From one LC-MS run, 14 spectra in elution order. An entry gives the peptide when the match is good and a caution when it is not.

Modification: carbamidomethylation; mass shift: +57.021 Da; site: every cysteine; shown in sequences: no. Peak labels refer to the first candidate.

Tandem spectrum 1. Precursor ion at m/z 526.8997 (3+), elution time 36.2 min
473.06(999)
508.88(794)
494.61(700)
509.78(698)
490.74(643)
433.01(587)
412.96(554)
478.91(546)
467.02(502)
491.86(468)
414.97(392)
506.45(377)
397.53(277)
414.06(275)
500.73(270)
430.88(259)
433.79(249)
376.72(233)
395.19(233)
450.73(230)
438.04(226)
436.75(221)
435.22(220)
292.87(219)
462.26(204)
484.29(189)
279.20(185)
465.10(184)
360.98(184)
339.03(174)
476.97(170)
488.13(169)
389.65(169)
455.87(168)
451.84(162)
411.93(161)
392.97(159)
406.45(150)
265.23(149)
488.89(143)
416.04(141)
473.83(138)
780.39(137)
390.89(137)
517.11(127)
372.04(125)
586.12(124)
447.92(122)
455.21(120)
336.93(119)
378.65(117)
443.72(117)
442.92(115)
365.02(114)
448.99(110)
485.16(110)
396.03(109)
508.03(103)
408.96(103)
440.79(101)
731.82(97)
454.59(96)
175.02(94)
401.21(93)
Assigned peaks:
ion	m/z
y1 +R	175.02
y4 +SIS	462.26
y8^2+	389.65
y9^2+ +S	433.01
y10^2+ +S	476.97
b6^2+	401.21
b8^2+ +SG	473.06
b4-98^2+	265.23
parent-98^3+	494.61
Peptide: RRM(ox)S(ph)SSSGGDSISR, weak; alternatively RRM(ox)SS(ph)SSGGDSISR, very weak; alternatively RRM(ox)SSS(ph)SGGDSISR, very weak
The peaks do not settle the modification site.

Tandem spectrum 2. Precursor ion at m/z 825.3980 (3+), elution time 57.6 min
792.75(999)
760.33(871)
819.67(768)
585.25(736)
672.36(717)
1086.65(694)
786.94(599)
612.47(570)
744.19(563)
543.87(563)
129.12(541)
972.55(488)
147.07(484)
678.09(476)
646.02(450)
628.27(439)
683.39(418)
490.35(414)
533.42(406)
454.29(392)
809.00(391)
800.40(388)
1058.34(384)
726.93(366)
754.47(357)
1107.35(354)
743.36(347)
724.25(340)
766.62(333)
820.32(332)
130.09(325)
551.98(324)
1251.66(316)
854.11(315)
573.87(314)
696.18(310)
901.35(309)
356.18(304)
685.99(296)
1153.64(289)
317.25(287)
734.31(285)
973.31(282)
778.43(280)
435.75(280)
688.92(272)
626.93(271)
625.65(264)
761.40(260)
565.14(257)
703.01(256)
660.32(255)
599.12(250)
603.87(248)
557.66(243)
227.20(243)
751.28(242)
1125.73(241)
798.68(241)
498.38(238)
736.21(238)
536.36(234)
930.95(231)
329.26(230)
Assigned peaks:
ion	m/z
y1 +K	147.07
y3 +AV	317.25
y6 +PEE	672.36
y7 +K	800.40
y9 +AT	972.55
y10 +N	1086.65
y10^2+	543.87
y11^2+ +H	612.47
y19^2+	1058.34
b5	683.39
b11	1251.66
y1-18	129.12
y18-98^2+	930.95
b4-18	498.38
b5-98	585.25
b11-98	1153.64
b12-98^2+	646.02
b12-18^2+	685.99
b13-98^2+	703.01
b14-18^2+	778.43
y12-17^2+ or y12-18^2+	660.32
y8 or b17-98^2+	901.35
parent-98^3+	792.75
parent-18^3+	819.67
Peptide: ETERS(ph)PSSSPIHNATKPEEAVK, weak; alternatively ETERSPSSS(ph)PIHNATKPEEAVK, very weak; alternatively ETERSPSS(ph)SPIHNATKPEEAVK, very weak; alternatively ETERSPS(ph)SSPIHNATKPEEAVK, very weak
The peaks do not settle the modification site.

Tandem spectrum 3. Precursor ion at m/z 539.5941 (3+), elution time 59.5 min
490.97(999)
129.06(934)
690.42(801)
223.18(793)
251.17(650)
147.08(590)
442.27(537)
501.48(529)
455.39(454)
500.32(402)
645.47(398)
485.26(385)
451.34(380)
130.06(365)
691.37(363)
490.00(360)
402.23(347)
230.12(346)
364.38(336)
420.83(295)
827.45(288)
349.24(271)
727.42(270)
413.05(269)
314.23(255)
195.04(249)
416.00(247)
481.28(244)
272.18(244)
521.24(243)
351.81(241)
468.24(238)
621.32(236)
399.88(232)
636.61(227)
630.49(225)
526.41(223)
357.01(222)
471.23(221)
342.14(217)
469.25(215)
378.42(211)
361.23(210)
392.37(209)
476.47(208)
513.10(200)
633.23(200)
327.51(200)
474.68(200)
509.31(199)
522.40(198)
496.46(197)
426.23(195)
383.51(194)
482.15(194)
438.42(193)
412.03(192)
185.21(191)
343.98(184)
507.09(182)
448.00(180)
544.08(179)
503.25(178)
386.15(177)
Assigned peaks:
ion	m/z
y1 +K	147.08
y3 +TT	349.24
y7	690.42
y8^2+ +I	402.23
y10^2+ +DS	503.25
b2 +TQ	230.12
b6^2+	364.38
b10^2+	521.24
y1-18	129.06
y13-98^2+	645.47
b4-98	386.15
b8-18^2+	455.39
b13-98^2+	636.61
parent-98^3+	507.09
y7 13C	691.37
Peptide: TQS(ph)SKDSIGGNITTK, weak; alternatively TQSS(ph)KDSIGGNITTK, very weak; alternatively TQSSKDS(ph)IGGNITTK, very weak
The peaks do not settle the modification site.

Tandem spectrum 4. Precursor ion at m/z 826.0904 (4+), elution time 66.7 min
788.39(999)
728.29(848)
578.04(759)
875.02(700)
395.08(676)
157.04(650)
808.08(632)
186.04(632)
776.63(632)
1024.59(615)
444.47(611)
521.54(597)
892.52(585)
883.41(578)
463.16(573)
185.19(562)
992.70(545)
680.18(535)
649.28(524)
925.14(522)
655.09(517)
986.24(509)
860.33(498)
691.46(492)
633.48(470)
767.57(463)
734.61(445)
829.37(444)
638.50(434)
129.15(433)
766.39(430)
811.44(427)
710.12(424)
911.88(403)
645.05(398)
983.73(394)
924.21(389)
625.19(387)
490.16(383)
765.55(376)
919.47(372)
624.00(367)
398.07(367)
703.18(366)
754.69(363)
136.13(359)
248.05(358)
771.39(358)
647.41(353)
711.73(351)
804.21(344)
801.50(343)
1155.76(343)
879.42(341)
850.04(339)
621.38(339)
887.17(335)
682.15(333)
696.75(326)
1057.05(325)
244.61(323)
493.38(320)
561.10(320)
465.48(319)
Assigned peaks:
ion	m/z
y2 +TK	248.05
y4 +SQ	463.16
y5 +D	578.04
y6 +L	691.46
y7 +P	788.39
b2 +LA	185.19
a2	157.04
parent-98^4+	801.50
Peptide: LADQT(ph)PHDDNSENCPNRSGGST(ph)PLDSQTK, very weak; alternatively LADQT(ph)PHDDNS(ph)ENCPNRSGGSTPLDSQTK, very weak; alternatively LADQT(ph)PHDDNSENCPNRS(ph)GGSTPLDSQTK, very weak; alternatively LADQT(ph)PHDDNSENCPNRSGGS(ph)TPLDSQTK, very weak
The peaks do not settle the modification site.

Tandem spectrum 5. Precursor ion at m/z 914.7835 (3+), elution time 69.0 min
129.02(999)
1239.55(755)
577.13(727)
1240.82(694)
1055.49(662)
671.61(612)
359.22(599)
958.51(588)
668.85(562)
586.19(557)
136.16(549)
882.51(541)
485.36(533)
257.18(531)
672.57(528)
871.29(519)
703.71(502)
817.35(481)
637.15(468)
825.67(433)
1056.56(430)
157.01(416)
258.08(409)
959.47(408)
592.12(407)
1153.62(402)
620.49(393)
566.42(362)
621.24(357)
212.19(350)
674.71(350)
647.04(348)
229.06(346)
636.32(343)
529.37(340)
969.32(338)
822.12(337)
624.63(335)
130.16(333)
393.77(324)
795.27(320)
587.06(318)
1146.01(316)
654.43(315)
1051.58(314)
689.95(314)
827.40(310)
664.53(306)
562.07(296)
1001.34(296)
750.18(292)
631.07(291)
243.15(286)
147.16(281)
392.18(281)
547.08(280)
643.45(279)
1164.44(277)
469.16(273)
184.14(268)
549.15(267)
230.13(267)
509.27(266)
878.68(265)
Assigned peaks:
ion	m/z
y3 +PSR	359.22
y9	969.32
y11 +PS	1153.62
b2 +KK	257.18
b7^2+	392.18
b13^2+	703.71
b18^3+	624.63
y4-17	509.27
y10-98	958.51
y11-98	1055.49
b13-98^2+ or b20-98^3+	654.43
b8-18 or b17-18^2+	878.68
parent-98^3+	882.51
y10-98 13C	959.47
Peptide: KKPSITKLPASSS(ph)PSPSPTSSAS(ph)PSR, weak; alternatively KKPSIT(ph)KLPASSSPSPSPTSSAS(ph)PSR, very weak; alternatively KKPSITKLPAS(ph)SSPSPSPTSSAS(ph)PSR, very weak; alternatively KKPSITKLPASS(ph)SPSPSPTSSAS(ph)PSR, very weak
The peaks do not settle the modification site.

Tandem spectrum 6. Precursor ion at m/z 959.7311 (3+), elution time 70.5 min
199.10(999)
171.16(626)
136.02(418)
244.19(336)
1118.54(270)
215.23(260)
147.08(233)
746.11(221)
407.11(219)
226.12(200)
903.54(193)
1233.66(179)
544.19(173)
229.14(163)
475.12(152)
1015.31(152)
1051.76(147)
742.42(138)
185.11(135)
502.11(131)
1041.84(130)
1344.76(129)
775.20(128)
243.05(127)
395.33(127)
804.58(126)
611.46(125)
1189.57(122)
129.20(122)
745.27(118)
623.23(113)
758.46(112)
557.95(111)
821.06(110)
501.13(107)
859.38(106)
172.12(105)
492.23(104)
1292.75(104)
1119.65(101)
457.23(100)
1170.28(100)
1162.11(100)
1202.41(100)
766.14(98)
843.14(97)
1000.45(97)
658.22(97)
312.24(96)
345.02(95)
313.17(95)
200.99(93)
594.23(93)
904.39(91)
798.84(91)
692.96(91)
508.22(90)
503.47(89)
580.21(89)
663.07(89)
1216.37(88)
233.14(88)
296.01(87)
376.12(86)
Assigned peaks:
ion	m/z
y1 +K	147.08
y2 +P	244.19
y3 +Y	407.11
y4 +H	544.19
y5 +N	658.22
y6 +S	745.27
y8 +GT	903.54
y10 +TN	1118.54
y11 +D	1233.66
y14^2+ +SM(ox)Q	798.84
b2 +VV	199.10
b3 +I	312.24
y2-18	226.12
y9-17	1000.45
a2	171.16
Y immonium	136.02
y8 13C	904.39
y10 13C	1119.65
Peptide: VVIES(ph)NNSDDESM(ox)QDTNGTSNHYPK, weak; alternatively VVIESNNS(ph)DDESM(ox)QDTNGTSNHYPK, very weak; alternatively VVIESNNSDDES(ph)M(ox)QDTNGTSNHYPK, very weak
The peaks do not settle the modification site.

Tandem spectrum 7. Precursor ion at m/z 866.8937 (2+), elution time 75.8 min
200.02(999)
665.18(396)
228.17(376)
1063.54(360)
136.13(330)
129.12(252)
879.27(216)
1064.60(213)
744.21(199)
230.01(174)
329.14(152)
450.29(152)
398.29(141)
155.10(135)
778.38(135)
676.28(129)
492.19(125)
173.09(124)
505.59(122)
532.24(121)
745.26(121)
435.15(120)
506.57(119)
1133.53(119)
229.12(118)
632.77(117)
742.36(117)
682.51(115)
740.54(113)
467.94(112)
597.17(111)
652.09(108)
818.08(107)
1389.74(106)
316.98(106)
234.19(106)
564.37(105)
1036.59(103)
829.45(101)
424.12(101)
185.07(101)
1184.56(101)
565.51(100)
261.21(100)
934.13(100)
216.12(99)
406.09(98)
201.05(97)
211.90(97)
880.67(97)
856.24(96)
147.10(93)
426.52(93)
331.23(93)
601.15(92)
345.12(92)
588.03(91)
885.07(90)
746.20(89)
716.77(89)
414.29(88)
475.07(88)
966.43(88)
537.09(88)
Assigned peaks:
ion	m/z
y1 +K	147.10
y2 +S	234.19
y4 +ES	450.29
y5 +N	564.37
y6 +T	665.18
y7 +I	778.38
y8 +T	879.27
y9 +S	966.43
y10 +P	1063.54
y10^2+	532.24
b2 +NI	228.17
b3 +T	329.14
y1-18	129.12
y2-18	216.12
y11-17	1133.53
b4-98	398.29
b6-18	652.09
a2	200.02
parent-98^2+	818.08
y10 13C	1064.60
Peptide: NITS(ph)SSPSTITNESSK, weak; alternatively NITSSS(ph)PSTITNESSK, very weak; alternatively NITSS(ph)SPSTITNESSK, very weak
The peaks do not settle the modification site.

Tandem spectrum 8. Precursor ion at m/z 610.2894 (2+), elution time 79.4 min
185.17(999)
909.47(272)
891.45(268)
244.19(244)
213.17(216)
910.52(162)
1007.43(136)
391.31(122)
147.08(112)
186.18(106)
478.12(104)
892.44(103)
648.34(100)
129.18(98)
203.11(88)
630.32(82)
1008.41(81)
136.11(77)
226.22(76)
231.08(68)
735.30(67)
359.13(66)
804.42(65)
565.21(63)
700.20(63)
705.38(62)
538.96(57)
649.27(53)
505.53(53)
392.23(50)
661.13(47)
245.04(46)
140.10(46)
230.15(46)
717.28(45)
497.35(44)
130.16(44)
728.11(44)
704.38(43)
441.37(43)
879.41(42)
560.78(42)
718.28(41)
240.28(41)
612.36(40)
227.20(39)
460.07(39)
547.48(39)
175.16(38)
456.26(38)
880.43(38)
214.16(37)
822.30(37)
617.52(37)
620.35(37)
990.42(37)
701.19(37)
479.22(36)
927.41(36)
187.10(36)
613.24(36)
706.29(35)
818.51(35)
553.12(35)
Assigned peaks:
ion	m/z
y1 +K	147.08
y2 +P	244.19
y3 +F	391.31
y4 +S	478.12
y5 +S	565.21
y9	1007.43
b2 +LV	213.17
y1-18	129.18
y2-18	226.22
y6-98	648.34
y7-98	735.30
y9-98	909.47
y9-17	990.42
b5-18	456.26
a2	185.17
y4 13C	479.22
y6-98 13C	649.27
y9-98 13C	910.52
Peptide: LVSSST(ph)SSFPK, very weak; alternatively LVSSS(ph)TSSFPK, very weak; alternatively LVSS(ph)STSSFPK, very weak; alternatively LVSSSTS(ph)SFPK, very weak
The peaks do not settle the modification site.

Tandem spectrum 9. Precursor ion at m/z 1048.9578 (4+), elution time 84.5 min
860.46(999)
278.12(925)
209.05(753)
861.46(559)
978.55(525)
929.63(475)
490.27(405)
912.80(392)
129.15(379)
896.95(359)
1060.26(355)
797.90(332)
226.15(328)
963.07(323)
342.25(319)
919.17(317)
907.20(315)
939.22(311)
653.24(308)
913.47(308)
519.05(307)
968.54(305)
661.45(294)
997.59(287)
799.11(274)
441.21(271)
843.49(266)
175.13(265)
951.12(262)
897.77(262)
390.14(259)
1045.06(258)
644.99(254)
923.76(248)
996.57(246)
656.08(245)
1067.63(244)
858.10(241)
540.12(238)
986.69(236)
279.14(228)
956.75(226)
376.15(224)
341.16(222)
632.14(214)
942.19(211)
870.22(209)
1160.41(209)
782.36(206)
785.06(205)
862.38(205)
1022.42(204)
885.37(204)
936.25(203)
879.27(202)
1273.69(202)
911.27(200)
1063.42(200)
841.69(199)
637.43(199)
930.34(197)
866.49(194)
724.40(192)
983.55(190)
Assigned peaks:
ion	m/z
y3 +NEK	390.14
y4 +E	519.05
y5 +I	632.14
y7 +PM	860.46
y9 +SI	1060.26
y12^2+ +GST	653.24
y16^2+	866.49
y19^2+ +PQS	1022.42
b2 +AH	209.05
b3 +S(ph)	376.15
b8	930.34
b11^2+ +KDD	644.99
b3-98	278.12
y7 13C	861.46
Peptide: AHS(ph)PQTDLKDDHDEST(ph)PDPQSKSPNGSTSIPMIENEK, very weak; alternatively AHS(ph)PQT(ph)DLKDDHDESTPDPQSKSPNGSTSIPMIENEK, very weak; alternatively AHS(ph)PQTDLKDDHDES(ph)TPDPQSKSPNGSTSIPMIENEK, very weak; alternatively AHS(ph)PQTDLKDDHDESTPDPQSKS(ph)PNGSTSIPMIENEK, very weak
The peaks do not settle the modification site.

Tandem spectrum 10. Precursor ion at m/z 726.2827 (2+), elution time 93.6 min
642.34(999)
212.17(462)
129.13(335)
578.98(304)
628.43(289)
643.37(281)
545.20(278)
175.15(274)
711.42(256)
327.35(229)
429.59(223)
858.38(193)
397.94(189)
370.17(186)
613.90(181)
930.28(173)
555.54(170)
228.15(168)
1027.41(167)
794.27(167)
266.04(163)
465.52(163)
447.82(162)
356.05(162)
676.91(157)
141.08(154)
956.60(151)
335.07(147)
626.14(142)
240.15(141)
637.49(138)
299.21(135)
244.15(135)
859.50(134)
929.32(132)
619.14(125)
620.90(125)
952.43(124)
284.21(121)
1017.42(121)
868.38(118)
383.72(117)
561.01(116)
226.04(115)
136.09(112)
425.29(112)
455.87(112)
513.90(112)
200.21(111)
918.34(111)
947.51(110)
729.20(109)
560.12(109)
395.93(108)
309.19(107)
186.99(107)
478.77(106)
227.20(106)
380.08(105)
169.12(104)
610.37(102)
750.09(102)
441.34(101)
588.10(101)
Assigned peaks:
ion	m/z
y1 +R	175.15
y2 +C	335.07
y5 +PPL	642.34
y7^2+ +M(ox)S(ph)	478.77
y8 +A	1027.41
b4	425.29
y6-98	711.42
y7-98	858.38
y8-98	929.32
b2-98	141.08
b3-98	240.15
y4 or b6-98	545.20
y5 13C	643.37
y7-98 13C	859.50
Peptide: AS(ph)VSAM(ox)S(ph)PPLCR, strong; alternatively ASVS(ph)AM(ox)S(ph)PPLCR, very weak
The peaks do not settle the modification site.
PTMs: phosphorylation on S2, oxidation on M6 and phosphorylation on S7
Calculated monoisotopic mass: 1450.5387 Da
Precursor mass error: +8.4 ppm
Share of listed intensity explained: 31%
Cleavages seen: 5 of 11

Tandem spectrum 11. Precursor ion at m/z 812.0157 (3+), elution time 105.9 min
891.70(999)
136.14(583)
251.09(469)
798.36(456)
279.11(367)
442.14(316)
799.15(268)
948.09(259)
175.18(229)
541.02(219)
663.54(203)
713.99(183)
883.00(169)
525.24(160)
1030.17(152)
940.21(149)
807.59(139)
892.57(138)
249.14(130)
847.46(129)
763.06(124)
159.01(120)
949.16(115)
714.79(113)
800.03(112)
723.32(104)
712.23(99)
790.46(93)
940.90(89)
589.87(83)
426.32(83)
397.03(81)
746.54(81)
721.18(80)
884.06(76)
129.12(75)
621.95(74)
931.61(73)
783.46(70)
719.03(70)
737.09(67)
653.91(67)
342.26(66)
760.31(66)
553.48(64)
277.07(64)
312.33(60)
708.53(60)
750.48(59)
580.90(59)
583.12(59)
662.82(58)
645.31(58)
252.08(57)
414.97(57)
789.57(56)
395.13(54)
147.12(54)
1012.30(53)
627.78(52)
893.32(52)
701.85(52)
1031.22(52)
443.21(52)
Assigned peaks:
ion	m/z
y1 +R	175.18
y2 +H	312.33
y3 +N	426.32
y4 +V	525.24
y9^2+	589.87
y11^2+ +ED	712.23
y14^2+ +GVD	847.46
y15^2+ +W	940.21
b2 +DY	279.11
b3 +Y	442.14
b6 +LWG	798.36
y9-98^2+	541.02
y9-18^2+	580.90
y11-98^2+	662.82
y12-18^2+	760.31
y15-98^2+	891.70
y16-98^2+	948.09
b5-18	723.32
a2	251.09
Y immonium	136.14
W immonium	159.01
b3 13C	443.21
Peptide: DYYLWGVDEDSQRS(ph)DVNHR, weak; alternatively DYYLWGVDEDS(ph)QRSDVNHR, very weak
The peaks do not settle the modification site.

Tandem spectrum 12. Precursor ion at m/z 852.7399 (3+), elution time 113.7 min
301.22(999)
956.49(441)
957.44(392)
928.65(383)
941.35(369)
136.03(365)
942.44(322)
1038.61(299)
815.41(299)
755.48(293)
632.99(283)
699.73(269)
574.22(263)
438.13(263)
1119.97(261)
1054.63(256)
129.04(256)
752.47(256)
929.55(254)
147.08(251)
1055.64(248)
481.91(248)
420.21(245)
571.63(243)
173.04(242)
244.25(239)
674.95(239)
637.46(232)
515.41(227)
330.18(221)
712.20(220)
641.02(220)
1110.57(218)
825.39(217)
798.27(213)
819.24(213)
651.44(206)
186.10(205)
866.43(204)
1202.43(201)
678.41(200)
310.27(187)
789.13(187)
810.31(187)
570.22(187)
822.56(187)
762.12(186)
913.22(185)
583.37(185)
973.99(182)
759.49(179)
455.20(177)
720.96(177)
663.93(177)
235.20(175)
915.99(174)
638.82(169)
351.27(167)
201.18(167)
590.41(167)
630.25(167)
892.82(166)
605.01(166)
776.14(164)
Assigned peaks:
ion	m/z
y1 +K	147.08
y3 +PG	301.22
y4 +H	438.13
y10	1038.61
y12^2+ +YM(ox)	674.95
b2 +SR	244.25
b3^2+ +T	173.04
b5 +ND	574.22
b8 +S(ph)SL	941.35
b9 +L	1054.63
b11^2+ +PG	605.01
y1-18	129.04
y2-18	186.10
y4-18	420.21
b7-18	810.31
b9-98	956.49
b11-98	1110.57
b12-98^2+	637.46
Y immonium	136.03
Peptide: SRTNDS(ph)SLLPGYM(ox)DSATLLHPGK, weak; alternatively SRTNDSS(ph)LLPGYM(ox)DSATLLHPGK, very weak
The peaks do not settle the modification site.

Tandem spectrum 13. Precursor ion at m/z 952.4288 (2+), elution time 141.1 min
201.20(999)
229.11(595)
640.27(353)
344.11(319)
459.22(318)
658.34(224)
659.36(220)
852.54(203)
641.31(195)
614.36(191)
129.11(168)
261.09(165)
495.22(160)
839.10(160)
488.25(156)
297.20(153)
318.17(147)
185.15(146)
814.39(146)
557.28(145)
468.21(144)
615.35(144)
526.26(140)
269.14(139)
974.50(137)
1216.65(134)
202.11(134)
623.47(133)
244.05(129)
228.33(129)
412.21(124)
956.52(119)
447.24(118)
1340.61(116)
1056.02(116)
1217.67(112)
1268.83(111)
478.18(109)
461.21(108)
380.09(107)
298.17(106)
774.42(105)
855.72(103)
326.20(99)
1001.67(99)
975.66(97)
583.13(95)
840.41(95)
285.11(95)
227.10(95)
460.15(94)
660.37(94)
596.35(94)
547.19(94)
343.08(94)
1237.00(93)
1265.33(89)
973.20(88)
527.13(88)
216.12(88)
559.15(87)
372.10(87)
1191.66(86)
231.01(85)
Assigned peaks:
ion	m/z
y2 +NK	261.09
y4 +NI	488.25
y8	956.52
b2 +DL	229.11
b3 +D	344.11
b4 +D	459.22
y1-18	129.11
y2-17	244.05
y5-98	557.28
y6-98	658.34
b3-18	326.20
a2	201.20
b4 13C	460.15
Peptide: DLDDLNFDTVTS(ph)NINK, strong; alternatively DLDDLNFDTVT(ph)SNINK, very weak
The peaks do not settle the modification site.
PTMs: phosphorylation on S12
Calculated monoisotopic mass: 1902.8248 Da
Precursor mass error: +9.6 ppm
Share of listed intensity explained: 36%
Cleavages seen: 6 of 15

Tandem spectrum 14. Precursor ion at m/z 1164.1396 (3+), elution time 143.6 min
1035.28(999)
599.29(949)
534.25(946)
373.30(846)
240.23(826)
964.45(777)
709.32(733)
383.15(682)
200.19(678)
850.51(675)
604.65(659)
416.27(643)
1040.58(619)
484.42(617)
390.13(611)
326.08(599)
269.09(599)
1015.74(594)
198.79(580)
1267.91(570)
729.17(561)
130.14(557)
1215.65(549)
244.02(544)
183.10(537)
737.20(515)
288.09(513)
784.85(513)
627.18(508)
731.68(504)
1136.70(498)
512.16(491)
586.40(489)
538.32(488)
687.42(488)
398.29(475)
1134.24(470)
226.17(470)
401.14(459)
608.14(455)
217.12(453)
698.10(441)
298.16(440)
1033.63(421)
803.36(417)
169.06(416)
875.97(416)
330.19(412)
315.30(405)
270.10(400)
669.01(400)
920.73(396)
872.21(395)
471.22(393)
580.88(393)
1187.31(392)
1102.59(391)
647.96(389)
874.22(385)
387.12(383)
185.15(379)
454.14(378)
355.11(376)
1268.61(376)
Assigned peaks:
ion	m/z
y3 +NEK	390.13
y5 +AF	608.14
y6 +E	737.20
y7 +I	850.51
y8 +N	964.45
y10 +TA	1136.70
b2 +QA	200.19
b4 +SE	416.27
Peptide: QASELPS(ph)S(ph)FDVNEGDGSESEETANIEAFNEK, very weak; alternatively QASELPS(ph)SFDVNEGDGSES(ph)EETANIEAFNEK, very weak; alternatively QASELPS(ph)SFDVNEGDGS(ph)ESEETANIEAFNEK, very weak; alternatively QASELPSS(ph)FDVNEGDGSES(ph)EETANIEAFNEK, very weak
The peaks do not settle the modification site.

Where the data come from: The sample was prepared from Saccharomyces cerevisiae. Digestion was done with trypsin. Instrument for these spectra: Orbitrap Fusion Lumos. Fragment tolerance: 0.5 m/z.